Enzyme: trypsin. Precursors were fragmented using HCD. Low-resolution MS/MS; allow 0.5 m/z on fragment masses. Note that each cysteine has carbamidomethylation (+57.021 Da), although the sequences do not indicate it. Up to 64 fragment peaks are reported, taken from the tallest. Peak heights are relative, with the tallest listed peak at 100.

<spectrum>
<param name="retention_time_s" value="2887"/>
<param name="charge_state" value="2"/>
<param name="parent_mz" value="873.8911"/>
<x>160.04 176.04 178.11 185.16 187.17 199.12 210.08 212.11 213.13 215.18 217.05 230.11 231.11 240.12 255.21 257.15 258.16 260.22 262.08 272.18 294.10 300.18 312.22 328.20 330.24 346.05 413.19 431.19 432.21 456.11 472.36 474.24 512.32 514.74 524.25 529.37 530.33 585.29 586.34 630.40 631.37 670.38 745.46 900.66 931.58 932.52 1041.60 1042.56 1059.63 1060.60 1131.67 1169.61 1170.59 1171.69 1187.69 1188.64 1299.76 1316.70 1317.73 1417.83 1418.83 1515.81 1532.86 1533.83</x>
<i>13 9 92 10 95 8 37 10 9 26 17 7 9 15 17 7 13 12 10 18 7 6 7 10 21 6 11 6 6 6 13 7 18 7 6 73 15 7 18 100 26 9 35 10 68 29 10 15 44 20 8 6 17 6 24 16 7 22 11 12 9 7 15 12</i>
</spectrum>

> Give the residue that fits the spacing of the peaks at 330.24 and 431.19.
The gap amounts to 100.95; the matching residue is threonine (T) at residue mass 101.05.

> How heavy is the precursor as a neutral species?
Take the m/z, subtract 1.00728, multiply what remains by 2, and you get 1745.768 Da.

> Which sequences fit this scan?
TLDTEQQWDTPCPR (0.99)

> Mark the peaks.
m/z 187.17: a2
m/z 215.18: b2
m/z 255.21: y2-NH3
m/z 272.18: y2
m/z 312.22: b3-H2O
m/z 330.24: b3
m/z 413.19: b4-H2O
m/z 431.19: b4
m/z 512.32: y4-NH3
m/z 529.37: y4
m/z 530.33: y4 M+1
m/z 585.29: y9-H2O++
m/z 630.40: y5
m/z 631.37: y5 M+1
m/z 670.38: b6-H2O
m/z 745.46: y6
m/z 931.58: y7
m/z 932.52: y7 M+1
m/z 1041.60: y8-H2O
m/z 1042.56: y8-NH3
m/z 1059.63: y8
m/z 1060.60: y8 M+1
m/z 1169.61: y9-H2O
m/z 1170.59: y9-NH3
m/z 1171.69: y9-NH3 M+1
m/z 1187.69: y9
m/z 1188.64: y9 M+1
m/z 1299.76: y10-NH3
m/z 1316.70: y10
m/z 1317.73: y10 M+1
m/z 1417.83: y11
m/z 1418.83: y11 M+1
m/z 1515.81: y12-NH3
m/z 1532.86: y12
m/z 1533.83: y12 M+1

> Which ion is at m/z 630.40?
m/z 630.40 is assigned as y5, that is, the last 5 residues (TPCPR), charge 1+.

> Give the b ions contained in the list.
b2, b3 and b4.

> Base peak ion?
Peak at m/z 630.40, assigned y5: the last 5 residues (TPCPR), charge 1+.

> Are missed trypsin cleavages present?
Missed sites: 0.